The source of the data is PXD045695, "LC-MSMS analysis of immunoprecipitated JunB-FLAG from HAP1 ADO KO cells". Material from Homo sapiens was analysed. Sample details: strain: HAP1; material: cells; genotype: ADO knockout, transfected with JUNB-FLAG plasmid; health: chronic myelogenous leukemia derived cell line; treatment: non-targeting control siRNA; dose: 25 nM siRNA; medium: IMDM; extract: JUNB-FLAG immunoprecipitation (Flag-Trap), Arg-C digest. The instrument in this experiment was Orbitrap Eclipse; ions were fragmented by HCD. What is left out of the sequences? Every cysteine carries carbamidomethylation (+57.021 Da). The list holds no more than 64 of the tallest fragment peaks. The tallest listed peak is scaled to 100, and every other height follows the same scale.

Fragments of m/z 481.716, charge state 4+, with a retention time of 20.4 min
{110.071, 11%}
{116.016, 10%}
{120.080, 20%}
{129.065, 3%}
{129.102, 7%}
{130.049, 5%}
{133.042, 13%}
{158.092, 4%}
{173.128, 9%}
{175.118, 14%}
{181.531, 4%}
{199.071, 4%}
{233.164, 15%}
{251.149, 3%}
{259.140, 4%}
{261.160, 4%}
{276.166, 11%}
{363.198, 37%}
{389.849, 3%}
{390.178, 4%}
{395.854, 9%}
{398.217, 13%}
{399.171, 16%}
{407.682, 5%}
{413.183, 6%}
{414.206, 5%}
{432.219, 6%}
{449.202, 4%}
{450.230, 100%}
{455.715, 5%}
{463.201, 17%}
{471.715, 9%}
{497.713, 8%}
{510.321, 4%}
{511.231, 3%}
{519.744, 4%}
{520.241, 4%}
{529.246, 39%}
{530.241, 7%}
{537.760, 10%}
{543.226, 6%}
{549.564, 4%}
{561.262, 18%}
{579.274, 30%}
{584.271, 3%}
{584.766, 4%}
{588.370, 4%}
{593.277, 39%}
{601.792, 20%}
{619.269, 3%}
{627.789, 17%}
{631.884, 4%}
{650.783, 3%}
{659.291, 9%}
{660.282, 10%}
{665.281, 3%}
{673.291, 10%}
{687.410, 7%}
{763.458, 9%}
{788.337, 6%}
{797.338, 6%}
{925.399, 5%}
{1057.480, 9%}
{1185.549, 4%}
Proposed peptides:
1. FLHQERMDQCESSTR | 99%
Bonds covered: 9 of 14
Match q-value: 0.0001
Protein's organism: Homo sapiens
Precursor neutral mass: 1922.835 Da
Ion assignments: 450.23 y4, 529.25 b8++, 593.28 b9++, 363.20 y3, 579.27 y5, 120.08 imm. F, 561.26 y5-H2O, 233.16 a2, 175.12 y1, 133.04 imm. C(cam), 398.22 b3, 276.17 y2, 110.07 imm. H, 673.29 b10++, 395.85 b9+++, 1057.48 b8, 432.22 y4-H2O, 414.21 internal QER, 259.14 y2-NH3, 261.16 b2, 520.24 b8-H2O++, 584.77 b9-NH3++, 158.09 y1-NH3, 449.20 b10+++, 1185.55 b9, 584.27 b9-H2O++, 251.15 internal LH